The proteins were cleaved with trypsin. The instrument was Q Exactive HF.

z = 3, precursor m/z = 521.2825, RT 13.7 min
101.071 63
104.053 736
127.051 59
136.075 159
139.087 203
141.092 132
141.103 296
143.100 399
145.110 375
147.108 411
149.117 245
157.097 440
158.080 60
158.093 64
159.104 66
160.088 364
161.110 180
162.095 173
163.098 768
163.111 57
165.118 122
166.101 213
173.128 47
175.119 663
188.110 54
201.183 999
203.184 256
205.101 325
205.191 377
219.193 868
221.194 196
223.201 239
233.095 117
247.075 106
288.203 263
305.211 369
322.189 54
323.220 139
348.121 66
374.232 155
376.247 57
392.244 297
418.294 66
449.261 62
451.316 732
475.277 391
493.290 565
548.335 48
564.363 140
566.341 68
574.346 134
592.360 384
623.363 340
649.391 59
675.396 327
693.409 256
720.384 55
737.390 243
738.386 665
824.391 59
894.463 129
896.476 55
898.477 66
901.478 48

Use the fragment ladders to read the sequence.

The uncharged mass of the precursor at m/z 521.2825 (3+) is 1560.826 Da.

y-ion series, C-terminus onward, starting at 19.018 (water plus a proton):
y1 451.316: +432.298 = K(+304.21)
y2 566.341: +115.025 = D
y3 623.363: +57.022 = G
y4 738.386: +115.023 = D
Beyond the last y ion, up to the whole peptide (MH+): 823.45 = a gap (residues unknown)

The b series is read from the N-terminus and starts from a proton (1.007):
b1 392.244: +391.237 = S with the terminal +304.21
b2 493.290: +101.046 = T
b3 592.360: +99.070 = V
b4 693.409: +101.049 = T

Across the two ladders, b 693.409 to the complement of y 738.386: 131.05 = M

The spectrum matches (itraq8)-STVTMDGDK(itraq8), whose calculated mass is 1560.828 Da.

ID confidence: 0.99
Peak assignments:
104.053  M immonium
451.316  y1+
738.386  y4+
493.290  b2+
475.277  b2-H2O+
592.360  b3+
305.211  whole tag
623.363  y3+
675.396  b4-H2O+
392.244  b1+
693.409  b4+
564.363  a3+
574.346  b3-H2O+
566.341  y2+
348.121  int TMD
720.384  y4-H2O+
548.335  y2-H2O+